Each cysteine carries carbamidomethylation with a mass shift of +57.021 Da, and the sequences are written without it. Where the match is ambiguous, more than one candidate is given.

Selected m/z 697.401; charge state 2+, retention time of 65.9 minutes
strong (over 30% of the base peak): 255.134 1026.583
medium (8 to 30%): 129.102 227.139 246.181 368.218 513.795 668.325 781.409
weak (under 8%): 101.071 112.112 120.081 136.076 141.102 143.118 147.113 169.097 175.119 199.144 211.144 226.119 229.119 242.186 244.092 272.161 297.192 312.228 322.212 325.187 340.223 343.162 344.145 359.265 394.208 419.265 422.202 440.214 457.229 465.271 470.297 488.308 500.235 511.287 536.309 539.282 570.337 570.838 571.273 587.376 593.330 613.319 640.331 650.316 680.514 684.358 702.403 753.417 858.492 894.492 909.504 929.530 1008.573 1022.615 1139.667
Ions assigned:
| m/z | ion |
|---|---|
| 255.134 | b2+ |
| 1026.583 | y10+ |
| 227.139 | a2+ |
| 368.218 | b3+ |
| 513.795 | y10++ |
| 246.181 | y2+ |
| 440.214 | int(PAGVD) |
| 929.530 | y9+ |
| 858.492 | y8+ |
| 325.187 | int(PAGV) |
| 1139.667 | y11+ |
| 169.097 | int(PA) |
| 587.376 | y5+ |
| 359.265 | y3+ |
| 141.102 | int(PA-CO) |
| 112.112 | a1+ |
| 226.119 | int(PAG) |
| 539.282 | int(PAGVDV) |
| 702.403 | y6+ |
| 488.308 | y4+ |
| 344.145 | int(DVE) |
| 242.186 | int(IK) |
| 340.223 | a3+ |
| 465.271 | b4+ |
| 593.330 | b6+ |
| 457.229 | int(DVEI) |
| 570.838 | y11++ isotope |
| 570.337 | y11++ |
| 211.144 | int(LP) |
| 536.309 | b5+ |
| 343.162 | int(AGVD) |
| 1008.573 | y10-H2O+ |
| 229.119 | int(DL) |
| 470.297 | y4-H2O+ |
Rank 1: [Delta:H(2)C(2)]-LDLPAGVDVEIKV - 90%
Mods: an acetaldehyde adduct on the N-terminus; Calculated mass: 1392.7864 Da; Bond coverage: 10 of 12; From protein: Small ribosomal subunit protein uS10 (rpsJ, Q0K613); Residues: 90-102; Organism: Cupriavidus necator; Observed mass: 1392.787 Da; Residues whose order the peaks leave open: L1-D2, K12-V13

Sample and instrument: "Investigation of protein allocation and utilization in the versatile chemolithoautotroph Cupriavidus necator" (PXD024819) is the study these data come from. The origin of the sample is Cupriavidus necator H16. Experimental condition: strain: H16 (DSM 428); genome: GCA_000009285.2; material: whole cells; setting: chemostat steady state; medium: minimal medium, ammonium limitation (fructose carbon source); dilution rate: 0.20 per hour. Proteolysis: trypsin. Tandem mass spectra were obtained on Q Exactive HF by means of HCD fragmentation.